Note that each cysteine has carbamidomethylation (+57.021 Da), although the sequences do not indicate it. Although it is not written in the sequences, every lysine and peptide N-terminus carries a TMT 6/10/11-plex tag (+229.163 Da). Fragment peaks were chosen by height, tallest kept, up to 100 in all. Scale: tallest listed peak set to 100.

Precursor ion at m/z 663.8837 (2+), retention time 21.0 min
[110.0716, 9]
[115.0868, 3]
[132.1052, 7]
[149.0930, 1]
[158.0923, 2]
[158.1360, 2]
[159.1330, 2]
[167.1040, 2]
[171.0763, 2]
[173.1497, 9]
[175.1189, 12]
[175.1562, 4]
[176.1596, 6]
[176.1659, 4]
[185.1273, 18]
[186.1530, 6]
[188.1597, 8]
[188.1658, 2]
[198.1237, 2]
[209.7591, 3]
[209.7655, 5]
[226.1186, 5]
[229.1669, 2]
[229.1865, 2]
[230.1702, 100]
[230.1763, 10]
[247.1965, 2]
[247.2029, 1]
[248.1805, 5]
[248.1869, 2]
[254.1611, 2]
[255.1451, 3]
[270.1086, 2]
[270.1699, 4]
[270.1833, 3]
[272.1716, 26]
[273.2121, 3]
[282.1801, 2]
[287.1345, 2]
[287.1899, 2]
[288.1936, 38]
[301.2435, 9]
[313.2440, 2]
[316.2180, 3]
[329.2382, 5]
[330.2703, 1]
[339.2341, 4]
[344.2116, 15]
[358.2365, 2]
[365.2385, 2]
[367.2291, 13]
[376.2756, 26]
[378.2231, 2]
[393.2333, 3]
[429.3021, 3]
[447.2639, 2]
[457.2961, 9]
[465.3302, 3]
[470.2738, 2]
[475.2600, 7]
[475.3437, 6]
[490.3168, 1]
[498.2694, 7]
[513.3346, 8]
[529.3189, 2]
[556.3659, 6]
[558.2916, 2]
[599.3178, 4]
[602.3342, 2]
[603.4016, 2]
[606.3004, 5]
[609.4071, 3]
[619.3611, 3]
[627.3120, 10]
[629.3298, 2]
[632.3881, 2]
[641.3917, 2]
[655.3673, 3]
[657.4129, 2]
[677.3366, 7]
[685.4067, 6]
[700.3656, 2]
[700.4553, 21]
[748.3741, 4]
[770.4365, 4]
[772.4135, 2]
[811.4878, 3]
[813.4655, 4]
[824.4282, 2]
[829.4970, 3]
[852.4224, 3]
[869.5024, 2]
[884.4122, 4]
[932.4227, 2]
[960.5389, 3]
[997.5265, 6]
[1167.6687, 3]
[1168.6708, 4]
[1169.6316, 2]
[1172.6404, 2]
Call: HMEPQVK [confident]
Modifications: only the fixed ones; Formula: C53[13C]8H101N13[15N]2O15S; Theoretical neutral mass: 1325.7531 Da; Mass error: -0.2 ppm; Share of listed intensity explained: 37%; Cleavages seen: 6 of 6; Taxon: Homo sapiens; Observed mass: 1325.753 Da; Order not shown by the fragments: none
Explained peaks: [(376.28, "y1"), (475.34, "y2"), (603.40, "y3"), (700.46, "y4"), (829.50, "y5"), (960.54, "y6"), (367.23, "b1"), (498.27, "b2"), (627.31, "b3"), (852.42, "b5"), (811.49, "y5-H2O"), (339.23, "a1"), (470.27, "a2"), (599.32, "a3"), (824.43, "a5"), (655.37, "precursor-NH3^2"), (110.07, "immonium H"), (230.17, "cleaved tag")]

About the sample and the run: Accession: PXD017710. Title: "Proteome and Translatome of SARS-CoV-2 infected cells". Source organism: Homo sapiens. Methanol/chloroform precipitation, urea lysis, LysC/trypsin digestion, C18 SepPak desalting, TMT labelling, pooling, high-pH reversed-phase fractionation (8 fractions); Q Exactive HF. Experimental condition: run type: fraction series; material: cells; fraction: 4. Digestion was done with trypsin. Fragmentation was carried out by HCD, with Q Exactive HF as the instrument.